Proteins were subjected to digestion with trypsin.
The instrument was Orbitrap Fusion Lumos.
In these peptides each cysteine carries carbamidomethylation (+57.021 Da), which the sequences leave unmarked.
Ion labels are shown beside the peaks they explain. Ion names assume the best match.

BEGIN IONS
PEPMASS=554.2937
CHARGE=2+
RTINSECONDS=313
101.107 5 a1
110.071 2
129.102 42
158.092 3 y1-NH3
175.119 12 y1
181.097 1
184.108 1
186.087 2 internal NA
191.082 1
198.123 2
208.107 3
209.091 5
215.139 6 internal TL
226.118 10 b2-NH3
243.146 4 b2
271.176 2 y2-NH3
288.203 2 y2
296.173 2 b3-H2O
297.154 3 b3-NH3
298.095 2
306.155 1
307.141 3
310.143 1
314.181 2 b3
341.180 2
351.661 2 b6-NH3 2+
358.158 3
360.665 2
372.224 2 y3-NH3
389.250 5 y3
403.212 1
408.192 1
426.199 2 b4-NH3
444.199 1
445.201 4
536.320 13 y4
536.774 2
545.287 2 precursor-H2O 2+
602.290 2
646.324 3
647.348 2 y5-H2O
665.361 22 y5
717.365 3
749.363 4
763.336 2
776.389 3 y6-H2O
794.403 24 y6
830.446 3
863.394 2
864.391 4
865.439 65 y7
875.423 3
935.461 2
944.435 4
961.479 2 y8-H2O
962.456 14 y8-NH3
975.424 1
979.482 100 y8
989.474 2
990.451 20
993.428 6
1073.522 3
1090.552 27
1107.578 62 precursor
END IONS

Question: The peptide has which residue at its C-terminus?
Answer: It is arginine (R).

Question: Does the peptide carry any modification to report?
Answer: No modifications to list.

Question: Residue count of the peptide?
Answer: The peptide is 9 residues long.

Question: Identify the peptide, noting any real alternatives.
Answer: KNAEEFTLR
Posterior probability: 99%

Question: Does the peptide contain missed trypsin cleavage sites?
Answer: 1 found, after K1.

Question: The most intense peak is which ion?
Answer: The annotation at m/z 979.482 is y8, which stands for the last 8 residues (NAEEFTLR), charge 1+.

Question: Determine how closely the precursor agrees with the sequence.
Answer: Theory gives m/z 554.2933; the error is then +0.7 ppm.

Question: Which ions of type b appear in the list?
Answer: b2 and b3.